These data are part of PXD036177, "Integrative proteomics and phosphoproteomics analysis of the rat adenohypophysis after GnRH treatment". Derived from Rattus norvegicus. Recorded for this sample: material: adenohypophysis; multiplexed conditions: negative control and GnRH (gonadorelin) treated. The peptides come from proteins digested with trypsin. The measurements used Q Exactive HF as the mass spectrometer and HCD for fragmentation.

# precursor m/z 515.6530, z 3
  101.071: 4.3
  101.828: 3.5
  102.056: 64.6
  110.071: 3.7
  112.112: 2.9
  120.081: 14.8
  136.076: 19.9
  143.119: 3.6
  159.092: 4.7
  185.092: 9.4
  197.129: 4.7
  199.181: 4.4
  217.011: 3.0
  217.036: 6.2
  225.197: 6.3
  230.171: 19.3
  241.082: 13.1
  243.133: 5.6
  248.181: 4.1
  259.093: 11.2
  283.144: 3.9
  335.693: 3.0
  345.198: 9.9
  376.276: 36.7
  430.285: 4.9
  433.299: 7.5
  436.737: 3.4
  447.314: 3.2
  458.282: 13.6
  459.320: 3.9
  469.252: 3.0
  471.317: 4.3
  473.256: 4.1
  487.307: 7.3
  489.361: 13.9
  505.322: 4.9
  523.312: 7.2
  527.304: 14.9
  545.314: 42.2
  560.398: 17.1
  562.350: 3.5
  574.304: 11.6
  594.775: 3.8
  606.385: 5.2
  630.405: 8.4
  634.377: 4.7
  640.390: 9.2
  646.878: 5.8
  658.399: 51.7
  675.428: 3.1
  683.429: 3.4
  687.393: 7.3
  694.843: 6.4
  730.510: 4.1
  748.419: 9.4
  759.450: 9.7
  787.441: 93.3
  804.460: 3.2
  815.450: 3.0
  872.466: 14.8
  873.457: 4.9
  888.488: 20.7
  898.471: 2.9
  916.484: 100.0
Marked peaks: 376.276 y1 +K(+229.16), 489.361 y2 +L, 560.398 y3 +A, 730.510 y5 +GI, 473.256 b3 +(+229.16)-AGD, 574.304 b4 +T, 687.393 b5 +L, 815.450 b6 +Q, 872.466 b7 +G, 101.071 Imm-Q, 230.171 whole tag
Ranked matches:
1. (+229.16)-AGDTLQGIALK(+229.16) (90%)
Mods: a TMT 6/10/11-plex tag on the N-terminus and a TMT 6/10/11-plex tag on K11; Chemical formula: C63[13C]8H123N15[15N]2O20; Bond coverage: 8 of 10; From protein: LysM and putative peptidoglycan-binding domain-containing protein 2 (Lysmd2, A0A8J8XSR6); Residues: 210-220; Species: Rattus norvegicus; Precursor neutral mass: 1543.937 Da; Order taken from the database: A1-D3